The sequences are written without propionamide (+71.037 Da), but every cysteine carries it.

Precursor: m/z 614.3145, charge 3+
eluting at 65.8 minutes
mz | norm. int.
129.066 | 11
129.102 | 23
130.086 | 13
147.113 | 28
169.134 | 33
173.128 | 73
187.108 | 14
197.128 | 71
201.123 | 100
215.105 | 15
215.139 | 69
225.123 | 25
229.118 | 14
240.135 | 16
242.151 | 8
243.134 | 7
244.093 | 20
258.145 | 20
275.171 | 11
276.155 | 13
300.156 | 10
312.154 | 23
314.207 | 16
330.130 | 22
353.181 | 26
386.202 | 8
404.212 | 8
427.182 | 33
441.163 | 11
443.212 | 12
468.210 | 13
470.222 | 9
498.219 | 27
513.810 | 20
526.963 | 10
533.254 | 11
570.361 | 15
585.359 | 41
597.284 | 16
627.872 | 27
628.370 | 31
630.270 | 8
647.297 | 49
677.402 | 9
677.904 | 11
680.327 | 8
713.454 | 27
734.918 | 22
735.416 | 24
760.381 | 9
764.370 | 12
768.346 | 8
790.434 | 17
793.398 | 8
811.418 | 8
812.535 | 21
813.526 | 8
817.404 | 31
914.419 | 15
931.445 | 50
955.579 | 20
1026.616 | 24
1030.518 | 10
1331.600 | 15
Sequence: SLLPVDDAVNGLNEEQK
Assignment confidence: 0.99
Modified residues: none
Formula: C78H129N21O30
Error: +0.1 ppm
Bond coverage: 12 of 16
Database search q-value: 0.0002
Protein match: Isovaleryl-CoA dehydrogenase, mitochondrial (IVD, Q3SZI8)
Species: Bos taurus
Neutral mass: 1839.922 Da
Peptide ends: one end was not made by the enzyme
Fragment assignments: {"y1-H2O": 129.102, "y1-NH3": 130.086, "y1": 147.113, "a2": 173.128, "b2": 201.123, "y2-NH3": 258.145, "y2": 275.171, "internal-PVD": 312.154, "b3": 314.207, "internal-VDD": 330.130, "y3-H2O": 386.202, "y3": 404.212, "internal-PVDD": 427.182, "internal-PVDDA": 498.219, "y4": 533.254, "internal-PVDDAV": 597.284, "y5-NH3": 630.270, "y5": 647.297, "y6": 760.381, "y14^2": 764.370, "b8": 811.418, "y7": 817.404, "y8-NH3": 914.419, "y8": 931.445, "y9": 1030.518, "y12": 1331.600}

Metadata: The origin of the sample is Bos taurus. Sample details: strain: German Holstein; material: kidney cortex and medulla; medium: total mixed ration, 15% crude protein. Digestion was done with trypsin. Source instrument: Q Exactive HF.